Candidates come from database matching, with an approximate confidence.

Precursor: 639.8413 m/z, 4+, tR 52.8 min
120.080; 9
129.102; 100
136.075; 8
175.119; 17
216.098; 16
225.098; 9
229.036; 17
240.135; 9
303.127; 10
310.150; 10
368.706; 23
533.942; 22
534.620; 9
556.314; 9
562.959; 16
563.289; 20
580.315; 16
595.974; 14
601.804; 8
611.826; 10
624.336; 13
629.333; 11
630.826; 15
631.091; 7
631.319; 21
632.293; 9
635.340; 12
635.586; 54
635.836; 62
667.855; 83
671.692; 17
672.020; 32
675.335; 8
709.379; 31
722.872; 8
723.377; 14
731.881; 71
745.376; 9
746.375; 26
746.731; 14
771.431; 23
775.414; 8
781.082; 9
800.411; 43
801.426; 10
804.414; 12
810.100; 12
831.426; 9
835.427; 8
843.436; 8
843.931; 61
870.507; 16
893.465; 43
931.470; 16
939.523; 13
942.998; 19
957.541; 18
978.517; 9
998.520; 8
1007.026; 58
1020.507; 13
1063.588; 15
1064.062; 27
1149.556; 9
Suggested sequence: KSSQIGAVVSHQSSVIPDREYLR (almost certain)
PTMs: none | Calculated mass: 2555.3456 Da | Matched intensity: 71% | Backbone bonds with an ion: 15 of 22 | Source protein: Pyridoxine-5'-phosphate oxidase (PNPO, Q9NVS9) | Location: 163-185 | Measured neutral mass: 2555.336 Da
Assigned peaks: 136.075: Imm-Y; 175.119: y1; 216.098: int(SQ); 225.098: int(SH); 303.127: int(SSQ); 368.706: y5 2+; 533.942: y13 3+; 562.959: y14 3+; 563.289: y4-NH3; 580.315: y4; 595.974: y15 3+; 611.826: b12 2+; 624.336: y10 2+; 635.340: parent-H2O 4+; 635.586: parent-NH3 4+; 635.836: parent-NH3 4+ 13C; 667.855: y11 2+; 671.692: y18 3+; 672.020: y18 3+ 13C; 709.379: y19 3+; 722.872: y12-H2O 2+; 723.377: y12-NH3 2+; 731.881: y12 2+; 771.431: b8; 781.082: y21 3+; 800.411: y13 2+; 810.100: y22 3+; 835.427: y14-NH3 2+; 843.931: y14 2+; 870.507: b9; 893.465: y15 2+; 931.470: y7-NH3; 939.523: b10-H2O; 942.998: y16 2+; 957.541: b10; 978.517: y17 2+; 998.520: y18-NH3 2+; 1007.026: y18 2+; 1063.588: y19 2+

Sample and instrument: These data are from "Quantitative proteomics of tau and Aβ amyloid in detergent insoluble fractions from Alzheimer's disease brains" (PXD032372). The material is from Homo sapiens. Experimental condition: material: frontal cortex; clinical group: Alzheimer's disease. Peptides were generated by digestion with Lys-N. Instrument: Orbitrap Eclipse; fragmentation: HCD.